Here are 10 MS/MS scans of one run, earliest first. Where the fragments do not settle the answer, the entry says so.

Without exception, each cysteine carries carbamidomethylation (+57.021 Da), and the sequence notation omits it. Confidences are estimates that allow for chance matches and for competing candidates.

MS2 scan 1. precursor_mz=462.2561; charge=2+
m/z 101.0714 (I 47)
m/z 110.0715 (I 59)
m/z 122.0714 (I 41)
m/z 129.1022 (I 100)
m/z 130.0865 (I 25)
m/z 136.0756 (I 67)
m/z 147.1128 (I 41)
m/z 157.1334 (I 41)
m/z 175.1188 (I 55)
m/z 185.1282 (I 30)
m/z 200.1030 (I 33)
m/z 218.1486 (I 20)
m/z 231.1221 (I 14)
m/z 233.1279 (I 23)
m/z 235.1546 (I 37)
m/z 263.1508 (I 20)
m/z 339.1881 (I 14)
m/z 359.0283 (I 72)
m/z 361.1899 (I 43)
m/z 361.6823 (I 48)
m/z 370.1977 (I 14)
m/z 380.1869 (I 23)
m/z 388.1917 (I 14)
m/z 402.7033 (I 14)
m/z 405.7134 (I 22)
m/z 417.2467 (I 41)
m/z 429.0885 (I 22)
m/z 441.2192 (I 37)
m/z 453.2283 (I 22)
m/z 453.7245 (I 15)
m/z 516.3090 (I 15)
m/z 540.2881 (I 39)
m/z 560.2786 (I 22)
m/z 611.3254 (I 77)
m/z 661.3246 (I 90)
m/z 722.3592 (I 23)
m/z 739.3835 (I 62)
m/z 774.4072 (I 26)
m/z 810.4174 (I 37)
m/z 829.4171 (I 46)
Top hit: LAQAVHER (very strong)
Chemical formula: C39H66N14O12; From protein: Acyl-coenzyme A thioesterase 2, mitochondrial (Acot2, Q9QYR9); Protein's organism: Mus musculus
Explained peaks:
mz,ion
101.0714,immonium Q
110.0715,immonium H
157.1334,a2
175.1188,y1
185.1282,b2
361.1899,y6-H2O^2
361.6823,y6-NH3^2
370.1977,y6^2
405.7134,y7^2
441.2192,y3
540.2881,y4
611.3254,y5
722.3592,y6-NH3
739.3835,y6
810.4174,y7

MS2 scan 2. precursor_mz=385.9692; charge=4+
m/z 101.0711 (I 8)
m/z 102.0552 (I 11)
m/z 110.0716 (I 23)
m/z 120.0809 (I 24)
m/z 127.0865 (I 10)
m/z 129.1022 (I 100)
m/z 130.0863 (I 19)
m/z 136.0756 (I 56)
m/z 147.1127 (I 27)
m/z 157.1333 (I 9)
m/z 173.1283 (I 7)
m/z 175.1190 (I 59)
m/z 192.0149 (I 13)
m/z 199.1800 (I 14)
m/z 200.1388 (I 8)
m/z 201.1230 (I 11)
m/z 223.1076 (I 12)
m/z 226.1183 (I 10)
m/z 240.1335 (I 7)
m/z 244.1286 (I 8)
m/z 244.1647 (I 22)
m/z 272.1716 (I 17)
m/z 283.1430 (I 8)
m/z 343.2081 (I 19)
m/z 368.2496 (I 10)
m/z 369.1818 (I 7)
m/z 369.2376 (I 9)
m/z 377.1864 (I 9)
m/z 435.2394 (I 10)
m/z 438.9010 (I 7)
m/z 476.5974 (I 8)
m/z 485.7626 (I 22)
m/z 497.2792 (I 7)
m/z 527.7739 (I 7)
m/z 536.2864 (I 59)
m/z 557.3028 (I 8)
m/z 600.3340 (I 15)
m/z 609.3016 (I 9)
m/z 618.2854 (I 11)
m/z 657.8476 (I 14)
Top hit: LLDKTTVSHNTRR (very strong)
Chemical formula: C64H113N23O21; From protein: NADH-cytochrome b5 reductase 1 (Cyb5r1, Q9DB73); Protein's organism: Mus musculus
Explained peaks:
mz,ion
110.0716,immonium H
175.1190,y1
199.1800,a2
435.2394,y7^2
438.9010,y11^3
476.5974,y12^3
485.7626,y8^2
527.7739,y9-NH3^2
536.2864,y9^2
600.3340,y10^2
657.8476,y11^2

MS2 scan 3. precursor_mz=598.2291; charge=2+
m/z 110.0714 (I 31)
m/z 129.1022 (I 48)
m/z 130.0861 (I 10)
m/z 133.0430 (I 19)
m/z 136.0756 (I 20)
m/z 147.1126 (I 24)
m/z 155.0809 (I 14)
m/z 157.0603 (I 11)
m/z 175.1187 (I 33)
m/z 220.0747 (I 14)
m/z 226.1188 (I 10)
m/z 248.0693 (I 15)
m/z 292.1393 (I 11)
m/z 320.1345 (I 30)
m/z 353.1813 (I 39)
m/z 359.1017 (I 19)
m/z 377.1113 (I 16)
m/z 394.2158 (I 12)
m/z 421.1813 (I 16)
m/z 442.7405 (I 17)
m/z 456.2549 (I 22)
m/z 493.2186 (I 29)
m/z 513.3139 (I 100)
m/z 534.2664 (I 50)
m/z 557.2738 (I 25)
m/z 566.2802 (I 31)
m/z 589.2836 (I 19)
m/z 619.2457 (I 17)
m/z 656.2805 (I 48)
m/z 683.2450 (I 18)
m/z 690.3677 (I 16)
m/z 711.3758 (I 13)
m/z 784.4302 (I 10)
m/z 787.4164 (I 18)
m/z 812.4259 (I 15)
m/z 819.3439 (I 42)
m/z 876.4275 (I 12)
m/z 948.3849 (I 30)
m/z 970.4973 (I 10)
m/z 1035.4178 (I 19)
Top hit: CSEYYSCAR (very strong)
Chemical formula: C48H70N14O18S2; From protein: Integrin beta-2-like protein (Itgb2l, Q3UV74); Protein's organism: Mus musculus
Explained peaks:
mz,ion
133.0430,a1
136.0756,immonium Y
175.1187,y1
220.0747,a2
248.0693,b2
320.1345,y5-NH3^2
359.1017,b3-H2O
377.1113,b3
493.2186,y4
656.2805,y5
819.3439,y6
948.3849,y7
1035.4178,y8

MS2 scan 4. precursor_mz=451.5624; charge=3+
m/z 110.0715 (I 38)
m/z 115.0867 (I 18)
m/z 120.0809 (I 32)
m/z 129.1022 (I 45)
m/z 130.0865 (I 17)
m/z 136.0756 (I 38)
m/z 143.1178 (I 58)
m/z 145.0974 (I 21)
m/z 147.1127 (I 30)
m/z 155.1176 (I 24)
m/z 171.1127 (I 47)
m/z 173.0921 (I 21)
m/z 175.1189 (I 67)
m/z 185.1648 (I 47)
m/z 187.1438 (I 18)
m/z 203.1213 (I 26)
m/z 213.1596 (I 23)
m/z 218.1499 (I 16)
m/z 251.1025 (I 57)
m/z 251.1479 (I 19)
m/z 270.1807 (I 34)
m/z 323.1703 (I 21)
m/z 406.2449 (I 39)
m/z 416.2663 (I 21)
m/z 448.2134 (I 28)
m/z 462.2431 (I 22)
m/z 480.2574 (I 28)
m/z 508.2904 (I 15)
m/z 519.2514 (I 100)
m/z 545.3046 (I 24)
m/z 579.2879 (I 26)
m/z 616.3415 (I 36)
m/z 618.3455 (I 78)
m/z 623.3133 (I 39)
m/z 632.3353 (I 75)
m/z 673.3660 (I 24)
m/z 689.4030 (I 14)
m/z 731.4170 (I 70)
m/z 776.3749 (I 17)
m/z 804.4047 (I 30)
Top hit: HLQTPCAELQR (very strong)
Chemical formula: C56H93N19O18S; From protein: Leucine-rich repeat neuronal protein 4 (Lrrn4, P59383); Protein's organism: Mus musculus
Explained peaks:
mz,ion
110.0715,immonium H
175.1189,y1
251.1479,b2
416.2663,y3
462.2431,b4-H2O
480.2574,b4
545.3046,y4
616.3415,y5
776.3749,y6

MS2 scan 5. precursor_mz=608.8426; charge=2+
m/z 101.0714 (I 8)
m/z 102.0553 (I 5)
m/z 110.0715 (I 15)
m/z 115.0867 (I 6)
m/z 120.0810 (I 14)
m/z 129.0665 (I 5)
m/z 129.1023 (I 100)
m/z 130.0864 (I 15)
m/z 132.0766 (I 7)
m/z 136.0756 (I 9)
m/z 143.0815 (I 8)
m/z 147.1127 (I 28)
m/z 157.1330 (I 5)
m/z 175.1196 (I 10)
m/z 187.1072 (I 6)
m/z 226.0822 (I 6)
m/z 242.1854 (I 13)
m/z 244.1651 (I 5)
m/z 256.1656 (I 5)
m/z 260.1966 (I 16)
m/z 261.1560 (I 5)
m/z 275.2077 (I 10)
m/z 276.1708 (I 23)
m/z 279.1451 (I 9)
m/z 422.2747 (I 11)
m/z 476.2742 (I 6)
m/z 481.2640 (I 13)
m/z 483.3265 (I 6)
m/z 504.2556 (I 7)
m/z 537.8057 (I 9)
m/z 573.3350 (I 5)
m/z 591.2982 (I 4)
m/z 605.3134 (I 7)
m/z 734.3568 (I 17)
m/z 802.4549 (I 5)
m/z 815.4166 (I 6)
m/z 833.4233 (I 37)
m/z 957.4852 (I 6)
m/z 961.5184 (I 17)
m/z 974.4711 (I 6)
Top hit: AALKVEESELK (very strong)
Chemical formula: C53H93N13O19; From protein: Ferroportin (Slc40a1, Q9JHI9); Protein's organism: Mus musculus
Explained peaks:
mz,ion
102.0553,immonium E
115.0867,a2
129.1023,y1-H2O
130.0864,y1-NH3
143.0815,b2
147.1127,y1
242.1854,y2-H2O
256.1656,b3
260.1966,y2
476.2742,y4
481.2640,y8^2
483.3265,b5
537.8057,y9^2
605.3134,y5
734.3568,y6
815.4166,y7-H2O
833.4233,y7
957.4852,b9
961.5184,y8

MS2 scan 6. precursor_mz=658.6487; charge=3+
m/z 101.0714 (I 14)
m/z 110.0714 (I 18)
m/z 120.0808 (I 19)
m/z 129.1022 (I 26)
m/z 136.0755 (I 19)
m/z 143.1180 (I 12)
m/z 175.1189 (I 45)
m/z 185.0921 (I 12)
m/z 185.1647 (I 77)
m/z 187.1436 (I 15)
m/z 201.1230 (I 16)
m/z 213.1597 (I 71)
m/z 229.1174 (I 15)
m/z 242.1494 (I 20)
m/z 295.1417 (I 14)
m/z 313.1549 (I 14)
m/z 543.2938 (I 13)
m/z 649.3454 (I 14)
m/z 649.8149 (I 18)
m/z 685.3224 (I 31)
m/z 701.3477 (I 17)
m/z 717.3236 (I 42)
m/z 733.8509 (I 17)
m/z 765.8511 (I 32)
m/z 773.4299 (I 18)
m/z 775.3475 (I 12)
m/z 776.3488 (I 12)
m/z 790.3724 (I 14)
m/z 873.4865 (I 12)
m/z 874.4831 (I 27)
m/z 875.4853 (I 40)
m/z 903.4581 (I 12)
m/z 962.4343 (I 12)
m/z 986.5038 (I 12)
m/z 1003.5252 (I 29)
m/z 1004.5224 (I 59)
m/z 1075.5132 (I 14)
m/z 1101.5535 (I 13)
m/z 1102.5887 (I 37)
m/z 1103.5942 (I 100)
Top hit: GATTLPPPSVMM(+15.99)EEVNER (very weak); or GATTLPPPSVM(+15.99)MEEVNER (very weak)
Explained peaks, assuming the first:
mz,ion
101.0714,a2
175.1189,y1
313.1549,b4-H2O
685.3224,y12-CH4SO^2
717.3236,y12^2
733.8509,y13-CH4SO^2
765.8511,y13^2
775.3475,y6
776.3488,y6 iso1

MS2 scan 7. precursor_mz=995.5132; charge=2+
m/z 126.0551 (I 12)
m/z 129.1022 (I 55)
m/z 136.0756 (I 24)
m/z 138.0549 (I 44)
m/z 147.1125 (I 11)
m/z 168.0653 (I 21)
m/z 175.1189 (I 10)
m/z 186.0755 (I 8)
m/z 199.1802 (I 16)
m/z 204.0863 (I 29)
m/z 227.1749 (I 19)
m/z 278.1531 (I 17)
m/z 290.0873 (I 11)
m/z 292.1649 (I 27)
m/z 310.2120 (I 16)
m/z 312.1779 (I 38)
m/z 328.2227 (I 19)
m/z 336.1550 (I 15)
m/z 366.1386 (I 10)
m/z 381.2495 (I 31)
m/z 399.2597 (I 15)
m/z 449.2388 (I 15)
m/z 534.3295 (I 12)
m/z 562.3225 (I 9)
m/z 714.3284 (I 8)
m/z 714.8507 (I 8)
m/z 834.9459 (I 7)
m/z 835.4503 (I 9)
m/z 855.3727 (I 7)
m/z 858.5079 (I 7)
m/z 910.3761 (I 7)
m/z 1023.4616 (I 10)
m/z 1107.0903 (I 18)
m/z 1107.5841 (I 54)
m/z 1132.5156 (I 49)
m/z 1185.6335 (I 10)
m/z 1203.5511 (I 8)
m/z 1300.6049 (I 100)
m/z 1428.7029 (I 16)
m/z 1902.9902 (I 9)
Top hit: LLTAYKPAPGTYCYIMK (very strong)
Chemical formula: C93H144N20O24S2; From protein: Surfactant protein C (Sftpc, P21841); Protein's organism: Mus musculus
Explained peaks:
mz,ion
129.1022,y1-H2O
136.0756,immonium Y
147.1125,y1
199.1802,a2
227.1749,b2
278.1531,y2
292.1649,YK internal
310.2120,b3-H2O
328.2227,b3
336.1550,TAY internal
381.2495,b4-H2O
399.2597,b4
449.2388,LTAY internal
534.3295,a5
562.3225,b5
714.3284,y5
714.8507,y12^2
858.5079,b8
1132.5156,y9
1203.5511,y10
1300.6049,y11
1428.7029,y12

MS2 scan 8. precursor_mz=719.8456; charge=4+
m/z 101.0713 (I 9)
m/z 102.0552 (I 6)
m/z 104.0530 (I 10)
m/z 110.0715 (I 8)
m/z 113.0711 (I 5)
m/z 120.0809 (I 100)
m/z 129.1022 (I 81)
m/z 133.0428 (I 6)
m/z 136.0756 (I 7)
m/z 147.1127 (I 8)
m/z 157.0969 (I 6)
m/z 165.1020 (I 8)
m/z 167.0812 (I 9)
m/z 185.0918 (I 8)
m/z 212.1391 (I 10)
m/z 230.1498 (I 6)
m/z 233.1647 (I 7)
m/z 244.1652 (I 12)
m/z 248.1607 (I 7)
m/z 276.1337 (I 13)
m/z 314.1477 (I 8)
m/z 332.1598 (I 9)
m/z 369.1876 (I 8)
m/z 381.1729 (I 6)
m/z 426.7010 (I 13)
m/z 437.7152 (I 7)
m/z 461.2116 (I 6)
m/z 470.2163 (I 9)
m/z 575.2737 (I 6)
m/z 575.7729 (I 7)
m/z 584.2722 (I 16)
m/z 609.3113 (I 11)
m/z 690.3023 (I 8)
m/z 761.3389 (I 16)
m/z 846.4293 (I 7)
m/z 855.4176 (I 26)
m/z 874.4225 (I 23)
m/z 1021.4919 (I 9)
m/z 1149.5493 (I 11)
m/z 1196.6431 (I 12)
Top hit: SVREHQDSLDPNSPRDFIDCFLTK (strong)
Chemical formula: C123H190N36O42S; From protein: Cytochrome P450 2F2 (Cyp2f2, P33267); Protein's organism: Mus musculus
Explained peaks:
mz,ion
101.0713,immonium Q
102.0552,immonium E
110.0715,immonium H
120.0809,immonium F
129.1022,y1-H2O
133.0428,immonium C(cam)
147.1127,y1
157.0969,SP-CO internal
167.0812,SP-H2O internal
185.0918,SP internal
230.1498,y2-H2O
248.1607,y2
369.1876,b6^2
426.7010,b7^2
461.2116,b8-H2O^2
470.2163,b8^2
584.2722,b10^2
609.3113,b5
855.4176,y14^2

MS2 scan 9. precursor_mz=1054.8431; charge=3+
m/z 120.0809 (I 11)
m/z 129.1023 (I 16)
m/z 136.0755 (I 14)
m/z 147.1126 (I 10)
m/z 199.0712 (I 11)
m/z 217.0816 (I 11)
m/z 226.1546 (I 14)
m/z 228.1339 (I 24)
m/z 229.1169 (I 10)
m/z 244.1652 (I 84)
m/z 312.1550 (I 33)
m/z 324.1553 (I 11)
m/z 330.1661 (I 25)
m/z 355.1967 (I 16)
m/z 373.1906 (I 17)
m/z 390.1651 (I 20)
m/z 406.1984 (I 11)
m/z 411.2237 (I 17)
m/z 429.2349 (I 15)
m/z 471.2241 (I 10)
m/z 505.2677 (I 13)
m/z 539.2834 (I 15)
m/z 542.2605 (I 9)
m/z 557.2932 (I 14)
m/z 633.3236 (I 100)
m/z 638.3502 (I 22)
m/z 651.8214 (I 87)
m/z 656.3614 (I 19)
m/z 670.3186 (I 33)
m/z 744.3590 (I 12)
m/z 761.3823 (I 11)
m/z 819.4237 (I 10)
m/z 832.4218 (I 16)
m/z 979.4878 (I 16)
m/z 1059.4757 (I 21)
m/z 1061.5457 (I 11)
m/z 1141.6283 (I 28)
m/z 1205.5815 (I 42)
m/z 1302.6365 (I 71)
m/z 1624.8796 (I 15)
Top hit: ESIVQVYIEVLDENDNPPEFAQPYEPK (very strong)
Chemical formula: C143H212N32O49; From protein: Cadherin-5 (Cdh5, P55284); Protein's organism: Mus musculus
Explained peaks:
mz,ion
120.0809,immonium F
129.1023,y1-H2O
136.0755,immonium Y
147.1126,y1
199.0712,b2-H2O
217.0816,b2
226.1546,y2-H2O
228.1339,VQ internal
229.1169,EV internal
244.1652,y2
312.1550,b3-H2O
324.1553,PPE internal
330.1661,b3
355.1967,y3-H2O
390.1651,PYE internal
406.1984,YIE internal
411.2237,b4-H2O
429.2349,b4
471.2241,PPEF internal
505.2677,VYIE internal
539.2834,b5-H2O
542.2605,PPEFA internal
557.2932,b5
633.3236,y5
638.3502,b6-H2O
651.8214,y11^2
656.3614,b6
670.3186,PPEFAQ internal
744.3590,y6-NH3
761.3823,y6
819.4237,b7
832.4218,y7
979.4878,y8
1061.5457,b9
1205.5815,y10
1302.6365,y11

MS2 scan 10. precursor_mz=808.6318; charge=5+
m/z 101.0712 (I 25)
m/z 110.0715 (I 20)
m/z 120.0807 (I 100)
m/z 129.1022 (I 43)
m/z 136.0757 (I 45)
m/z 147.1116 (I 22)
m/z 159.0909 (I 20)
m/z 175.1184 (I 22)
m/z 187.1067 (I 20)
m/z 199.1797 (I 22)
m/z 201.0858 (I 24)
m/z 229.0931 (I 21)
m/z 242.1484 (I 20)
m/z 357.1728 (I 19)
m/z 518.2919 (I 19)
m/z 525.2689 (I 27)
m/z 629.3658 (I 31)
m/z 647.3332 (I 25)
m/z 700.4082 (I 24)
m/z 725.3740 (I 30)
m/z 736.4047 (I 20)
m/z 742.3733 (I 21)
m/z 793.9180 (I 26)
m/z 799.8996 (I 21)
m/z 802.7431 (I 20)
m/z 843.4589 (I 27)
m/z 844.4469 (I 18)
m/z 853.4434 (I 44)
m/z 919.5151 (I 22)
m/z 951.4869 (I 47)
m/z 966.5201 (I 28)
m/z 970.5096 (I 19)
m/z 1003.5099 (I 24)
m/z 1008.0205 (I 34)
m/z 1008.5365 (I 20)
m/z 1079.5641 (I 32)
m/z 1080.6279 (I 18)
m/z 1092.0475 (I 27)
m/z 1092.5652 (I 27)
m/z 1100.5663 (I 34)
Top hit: NSVSSLLSQLNNLLDQLGQLDTVDLNKLNEIEGSLNK (strong)
Chemical formula: C172H292N48O63; From protein: Laminin subunit gamma-1 (Lamc1, P02468); Protein's organism: Mus musculus
Explained peaks:
mz,ion
101.0712,immonium Q
129.1022,y1-H2O
147.1116,y1
357.1728,LDQ internal
518.2919,y5
647.3332,y6
736.4047,y13^2
793.9180,y14^2
843.4589,y15^2
951.4869,y17^2
1003.5099,y9
1008.0205,y18^2
1092.0475,y20-NH3^2
1100.5663,y20^2

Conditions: Derived from Mus musculus. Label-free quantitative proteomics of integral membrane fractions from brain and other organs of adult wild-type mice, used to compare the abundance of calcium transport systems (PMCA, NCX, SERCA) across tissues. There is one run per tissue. Enzyme used for proteolysis: trypsin.